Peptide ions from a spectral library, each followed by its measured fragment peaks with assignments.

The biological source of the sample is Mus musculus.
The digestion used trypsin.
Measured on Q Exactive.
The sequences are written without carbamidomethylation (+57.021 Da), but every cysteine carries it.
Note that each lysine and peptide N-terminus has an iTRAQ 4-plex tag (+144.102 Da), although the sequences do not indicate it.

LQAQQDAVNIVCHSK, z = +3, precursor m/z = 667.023
110.0710=207 "immonium H"
145.1090=313 "intact tag"
200.1400=132 "internal NI-CO"
214.1190=88 "internal VN"
228.1340=86 "internal NI"
244.0930=172 "internal QD"
258.1570=105 "y3²⁺"
258.1930=113 "b1"
291.2150=505 "y1"
293.1770=92
298.0970=136 "internal CH"
338.1720=112 "y4²⁺"
355.1250=100
360.2360=96 "y2-H2O"
378.2470=999 "y2"
386.2520=332 "b2"
392.2630=97
406.2070=83
414.7200=219
450.2390=78
457.2890=460 "b3"
474.3160=159
497.2950=102 "y3-H2O"
515.3070=441 "y3"
557.3530=82 "a4"
585.3480=585 "b4"
590.3640=304
635.3630=105
658.3090=84 "y4-NH3"
675.3370=570 "y4"
713.4070=171 "b5"
774.4060=373 "y5"
811.4080=98
828.4340=649 "b6"
887.4900=87 "y6"
899.4710=585 "b7"
998.5390=153 "b8"
1001.5330=166 "y7"
1112.5830=141 "b9"
1125.6190=77
Confidence: high, 99%